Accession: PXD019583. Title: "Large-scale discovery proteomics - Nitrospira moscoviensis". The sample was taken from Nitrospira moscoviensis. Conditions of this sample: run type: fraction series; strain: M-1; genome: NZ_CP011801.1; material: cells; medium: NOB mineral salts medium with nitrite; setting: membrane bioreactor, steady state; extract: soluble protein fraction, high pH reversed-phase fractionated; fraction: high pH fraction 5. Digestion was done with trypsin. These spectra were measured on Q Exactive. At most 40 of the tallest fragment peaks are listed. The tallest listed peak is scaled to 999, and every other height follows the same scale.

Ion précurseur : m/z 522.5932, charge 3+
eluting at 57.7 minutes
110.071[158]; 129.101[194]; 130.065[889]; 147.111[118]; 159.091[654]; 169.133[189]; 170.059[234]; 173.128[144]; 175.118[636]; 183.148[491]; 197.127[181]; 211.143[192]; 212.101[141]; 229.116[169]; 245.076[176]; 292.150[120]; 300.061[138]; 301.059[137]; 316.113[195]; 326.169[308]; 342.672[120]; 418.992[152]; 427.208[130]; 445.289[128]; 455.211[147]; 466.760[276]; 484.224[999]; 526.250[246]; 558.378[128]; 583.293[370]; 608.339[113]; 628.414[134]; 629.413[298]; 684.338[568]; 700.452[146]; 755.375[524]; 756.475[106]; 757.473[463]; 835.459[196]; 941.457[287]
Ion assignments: 175.118: y1 | 427.208: y3 | 484.224: y4 | 583.293: y5 | 292.150: y5++ | 684.338: y6 | 342.672: y6++ | 755.375: y7 | 941.457: y8 | 197.127: b2 | 169.133: a2 | 183.148: internal-PL-CO | 211.143: internal-PL | 229.116: internal-LD | 245.076: internal-DE | 316.113: internal-DEA | 326.169: internal-PLD | 455.211: internal-PLDE | 526.250: internal-PLDEA | 110.071: immonium H | 159.091: immonium W
Candidate sequences: {"VPLDEAWATVGHDR": "99%"}
Elemental formula: C69H104N20O22
Precursor mass error: -3.6 ppm
Share of listed intensity explained: 62%
Backbone bonds with an ion: 8 of 13
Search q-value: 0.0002
Protein match: Uroporphyrinogen decarboxylase (hemE, A0A0K2G989)
Protein positions: 263-276
Species: Nitrospira moscoviensis
Neutral mass: 1564.758 Da